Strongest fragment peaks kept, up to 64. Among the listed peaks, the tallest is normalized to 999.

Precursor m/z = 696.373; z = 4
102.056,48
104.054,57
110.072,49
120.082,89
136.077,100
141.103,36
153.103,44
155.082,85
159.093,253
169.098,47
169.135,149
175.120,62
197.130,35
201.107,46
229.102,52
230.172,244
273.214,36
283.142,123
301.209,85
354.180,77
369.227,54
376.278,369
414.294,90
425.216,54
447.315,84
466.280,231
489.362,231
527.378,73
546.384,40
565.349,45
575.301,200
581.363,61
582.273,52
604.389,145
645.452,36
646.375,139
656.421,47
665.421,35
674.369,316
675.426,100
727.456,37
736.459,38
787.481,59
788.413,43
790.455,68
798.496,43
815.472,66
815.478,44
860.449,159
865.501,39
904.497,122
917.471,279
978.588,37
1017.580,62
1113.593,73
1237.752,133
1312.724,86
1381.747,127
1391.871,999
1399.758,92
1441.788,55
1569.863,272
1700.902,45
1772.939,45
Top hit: (+229.16)-SGGSGVWGPVPMPANAALNDADLK(+229.16) - 99%
Elemental formula: C117[13C]8H198N30[15N]2O37S; Explained intensity: 45%; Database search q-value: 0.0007; Taxon: Cupriavidus necator; Observed mass: 2781.463 Da; Stretches of unproven order: S1-G5, P9-V10, P11-M12, P13-A17
Ions assigned:
y1 376.278
y2 489.362
y3 604.389
y4 675.426
y5 790.455
y6 904.497
y7 1017.580
y12 1441.788
b5 575.301
b6 674.369
b7 860.449
b8 917.471
b10 1113.593
a6 646.375
internal-PAN 283.142
internal-PANA 354.180
internal-PANAA 425.216
internal-PMPANA 582.273
immonium M 104.054
immonium W 159.093
cleaved tag 230.172

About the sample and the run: Derived from Cupriavidus necator H16. Protease: trypsin. Note that the instrument was Q Exactive. Where isotope peaks gave a fragment's charge, it was converted to its singly charged m/z.